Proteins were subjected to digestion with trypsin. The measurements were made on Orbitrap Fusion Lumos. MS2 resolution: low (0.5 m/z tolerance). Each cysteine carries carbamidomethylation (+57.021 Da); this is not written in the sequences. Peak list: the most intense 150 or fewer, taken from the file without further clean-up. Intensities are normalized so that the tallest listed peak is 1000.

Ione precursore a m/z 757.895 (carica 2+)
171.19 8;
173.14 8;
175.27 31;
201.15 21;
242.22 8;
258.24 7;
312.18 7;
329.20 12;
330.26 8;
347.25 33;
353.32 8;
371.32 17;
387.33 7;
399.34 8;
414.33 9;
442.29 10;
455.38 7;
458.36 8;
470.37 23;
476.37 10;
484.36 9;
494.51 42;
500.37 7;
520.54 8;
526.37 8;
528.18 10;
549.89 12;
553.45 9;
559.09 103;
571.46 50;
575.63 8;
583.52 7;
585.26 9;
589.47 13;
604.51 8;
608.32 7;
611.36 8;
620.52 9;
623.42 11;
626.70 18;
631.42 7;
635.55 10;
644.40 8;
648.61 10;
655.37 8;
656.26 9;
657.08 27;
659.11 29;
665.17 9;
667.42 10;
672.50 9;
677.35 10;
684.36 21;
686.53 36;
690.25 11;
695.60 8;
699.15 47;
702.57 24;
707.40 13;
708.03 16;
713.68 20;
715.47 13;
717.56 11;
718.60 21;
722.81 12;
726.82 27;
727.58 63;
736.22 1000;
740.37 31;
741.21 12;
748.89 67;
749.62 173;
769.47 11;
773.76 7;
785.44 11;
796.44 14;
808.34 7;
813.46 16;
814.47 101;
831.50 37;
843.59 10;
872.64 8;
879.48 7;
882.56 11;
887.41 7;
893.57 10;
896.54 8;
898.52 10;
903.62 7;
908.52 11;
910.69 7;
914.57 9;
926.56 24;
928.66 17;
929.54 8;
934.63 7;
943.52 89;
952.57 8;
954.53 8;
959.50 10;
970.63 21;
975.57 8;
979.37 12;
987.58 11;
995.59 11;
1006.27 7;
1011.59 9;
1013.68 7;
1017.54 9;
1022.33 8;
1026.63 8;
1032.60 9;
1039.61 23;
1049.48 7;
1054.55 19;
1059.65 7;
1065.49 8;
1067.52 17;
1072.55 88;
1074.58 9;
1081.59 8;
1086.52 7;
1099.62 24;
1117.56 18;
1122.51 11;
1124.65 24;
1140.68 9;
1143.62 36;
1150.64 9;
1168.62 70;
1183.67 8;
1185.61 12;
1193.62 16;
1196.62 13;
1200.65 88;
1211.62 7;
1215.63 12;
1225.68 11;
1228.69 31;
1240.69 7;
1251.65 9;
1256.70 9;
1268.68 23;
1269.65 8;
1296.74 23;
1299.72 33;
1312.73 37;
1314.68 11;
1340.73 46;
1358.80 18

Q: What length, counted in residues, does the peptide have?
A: 13 residues in total.

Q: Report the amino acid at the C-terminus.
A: Arginine, i.e. R.

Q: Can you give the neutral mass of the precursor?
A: 1513.775 Da; that is (m/z − 1.00728) times 2.

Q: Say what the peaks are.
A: y1 (175.27); y3 (347.25); y6 (702.57); y7 (831.50); y8++ (494.51); y9++ (559.09); y11++ (659.11); b6 (684.36); b8 (926.56); b9 (1039.61); b10 (1168.62); b12 (1340.73); y5-H2O (571.46); y7-NH3 (814.47); y8-NH3 (970.63); y9-NH3 (1099.62); y10-NH3 (1228.69); y11-NH3 (1299.72); a12 (1312.73); parent-H2O++ (748.89)

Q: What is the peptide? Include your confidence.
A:
1. TPAEERELLETAR [99%]

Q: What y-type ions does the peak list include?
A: y1, y3, y6, y7, y8, y9 and y11.

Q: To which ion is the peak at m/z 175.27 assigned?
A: m/z 175.27 = y1; the last residue (R), charge 1+.

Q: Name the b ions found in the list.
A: b6, b8, b9, b10 and b12.